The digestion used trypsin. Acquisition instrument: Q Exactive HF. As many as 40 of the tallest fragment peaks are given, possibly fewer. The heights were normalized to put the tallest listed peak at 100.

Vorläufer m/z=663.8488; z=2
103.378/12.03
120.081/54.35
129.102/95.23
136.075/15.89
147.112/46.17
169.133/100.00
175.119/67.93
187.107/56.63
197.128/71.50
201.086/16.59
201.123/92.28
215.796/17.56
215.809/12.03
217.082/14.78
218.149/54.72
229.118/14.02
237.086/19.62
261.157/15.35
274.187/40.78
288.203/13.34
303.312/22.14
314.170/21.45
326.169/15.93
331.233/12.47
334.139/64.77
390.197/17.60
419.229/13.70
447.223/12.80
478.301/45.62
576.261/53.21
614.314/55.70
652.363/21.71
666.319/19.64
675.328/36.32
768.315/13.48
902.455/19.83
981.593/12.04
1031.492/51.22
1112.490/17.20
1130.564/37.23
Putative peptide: VPVDQIVGEENK - 99%
Modified residues: none; Formula: C57H95N15O21; Monoisotopic mass: 1325.6827 Da; Intensity explained: 43%; Bonds covered: 8 of 11; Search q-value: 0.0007; Measured neutral mass: 1325.683 Da; Order not shown by the fragments: D4-I6, G8-E9
Fragment ions: a(2) (169.13), y(1)-H2O (129.10), b(2) (197.13), y(11)²⁺ (614.31), y(5) (576.26), y(9) (1031.49), y(1) (147.11), y(10) (1130.56), y(6) (675.33), b(6) (652.36), y(3) (390.20), y(2) (261.16)